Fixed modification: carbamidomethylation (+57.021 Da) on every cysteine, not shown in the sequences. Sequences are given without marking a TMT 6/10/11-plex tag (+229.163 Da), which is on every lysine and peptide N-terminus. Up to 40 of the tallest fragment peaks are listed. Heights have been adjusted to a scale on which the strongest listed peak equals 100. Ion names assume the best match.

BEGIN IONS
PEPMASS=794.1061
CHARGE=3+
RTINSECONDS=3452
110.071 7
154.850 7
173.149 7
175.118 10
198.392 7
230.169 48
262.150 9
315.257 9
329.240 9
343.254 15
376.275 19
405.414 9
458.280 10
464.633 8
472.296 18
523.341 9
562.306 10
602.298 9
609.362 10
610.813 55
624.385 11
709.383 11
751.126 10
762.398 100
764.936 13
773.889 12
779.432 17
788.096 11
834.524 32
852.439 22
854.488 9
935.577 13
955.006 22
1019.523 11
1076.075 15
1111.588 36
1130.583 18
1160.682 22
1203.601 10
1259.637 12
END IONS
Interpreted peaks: imm H (110.07), cleaved tag (230.17), a1+ (315.26), b1+ (343.25), y1+ (376.28), b2+ (472.30), y2+ (523.34), b8-NH3++ (602.30), b8++ (610.81), y3+ (624.39), y11++ (764.94), b11++ (773.89), p-H2O+++ (788.10), y5+ (834.52), b5+ (852.44), y6+ (935.58), y14++ (955.01), y15++ (1019.52), y8+ (1160.68), b8-NH3+ (1203.60)
Peptide candidates:
- LEHENPRDPQTPLTFK [almost certain, 99%]
Formula: C101[13C]8H172N26[15N]2O31; Theoretical neutral mass: 2379.2952 Da; Error: +0.5 ppm; Matched intensity: 53%; Bond coverage: 9 of 15; Protein match: Pitrilysin metalloproteinase 1 (PITRM1, A0ABI7Z466); Residues: 182-197; Observed mass: 2379.296 Da

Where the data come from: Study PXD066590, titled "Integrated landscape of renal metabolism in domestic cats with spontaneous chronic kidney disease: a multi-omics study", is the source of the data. Sample origin: Felis catus. The sample: material: kidney cortex. Cleavage enzyme: trypsin. Tandem mass spectra were obtained on Orbitrap Fusion Lumos.